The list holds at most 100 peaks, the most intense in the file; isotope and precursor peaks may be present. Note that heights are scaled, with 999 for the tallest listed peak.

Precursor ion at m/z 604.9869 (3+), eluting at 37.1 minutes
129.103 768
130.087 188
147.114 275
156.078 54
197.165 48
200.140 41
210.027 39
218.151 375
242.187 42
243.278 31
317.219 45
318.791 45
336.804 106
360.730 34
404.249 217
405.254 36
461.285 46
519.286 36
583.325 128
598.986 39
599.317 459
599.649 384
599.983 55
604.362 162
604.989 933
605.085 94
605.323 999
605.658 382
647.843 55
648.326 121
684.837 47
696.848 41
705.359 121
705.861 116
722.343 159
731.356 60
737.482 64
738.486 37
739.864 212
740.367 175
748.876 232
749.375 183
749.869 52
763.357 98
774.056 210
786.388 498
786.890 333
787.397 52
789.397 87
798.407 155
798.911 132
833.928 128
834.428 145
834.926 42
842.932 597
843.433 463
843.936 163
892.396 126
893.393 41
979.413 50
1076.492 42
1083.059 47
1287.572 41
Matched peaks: y1 +K at 147.114, y2 +A at 218.151, y3 +V at 317.219, y4 +S at 404.249, y5 +D at 519.286, y6 +E at 648.326, y7 +D at 763.357, y8 +E at 892.396, y9 +S at 979.413, y10 +P at 1076.492, y12 +PN at 1287.572, y13^2+ +R at 722.343, y14^2+ +K at 786.388, y15^2+ +L at 842.932, b2 +KL at 242.187, b6 at 737.482, b8^2+ +PS at 461.285, b10^2+ +ED at 583.325, b11^2+ +E at 647.843, b12^2+ +D at 705.359, b13^2+ +S at 748.876, b14^2+ +V at 798.407, b15^2+ +A at 833.928, y1-18 at 129.103, y1-17 at 130.087, y2-18 at 200.140, y15-17^2+ at 834.428, b6-17^2+ at 360.730, b12-17^2+ at 696.848, b13-18^2+ at 739.864, b14-18^2+ at 789.397, precursor-18^3+ at 598.986, precursor-17^3+ at 599.317, precursor^3+ at 604.989, y4 iso1 at 405.254, precursor-17^3+ iso1 at 599.649, precursor-17^3+ iso2 at 599.983, precursor^3+ iso1 at 605.323, precursor^3+ iso2 at 605.658, b12^2+ iso1 at 705.861, b6 iso1 at 738.486, b13-18^2+ iso1 at 740.367, b13^2+ iso1 at 749.375, y14^2+ iso1 at 786.890, y14^2+ iso2 at 787.397, b14^2+ iso1 at 798.911, y15-17^2+ iso1 at 834.926, y15^2+ iso1 at 843.433, y15^2+ iso2 at 843.936, y8 iso1 at 893.393
Top candidate: KLKRPNPSEDEDSVAK (prob. 99%)
PTMs: none
Elemental formula: C76H129N23O28
Mass error: +0.6 ppm
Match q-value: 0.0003
Measured neutral mass: 1811.939 Da
Order taken from the database: P5-N6

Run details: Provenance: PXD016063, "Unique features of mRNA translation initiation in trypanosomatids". Species in the dataset: Leishmania tarentolae and Trypanosoma cruzi strain CL Brener. The study determines the cryo-EM structure of the 43S pre-initiation complex from Trypanosoma cruzi and compares features with mammals. Mass spectrometry identified the protein composition of purified initiation complexes, including a kinetoplastid-specific DDX60-like helicase. The proteins had been digested by trypsin. Instrument of acquisition: Q Exactive.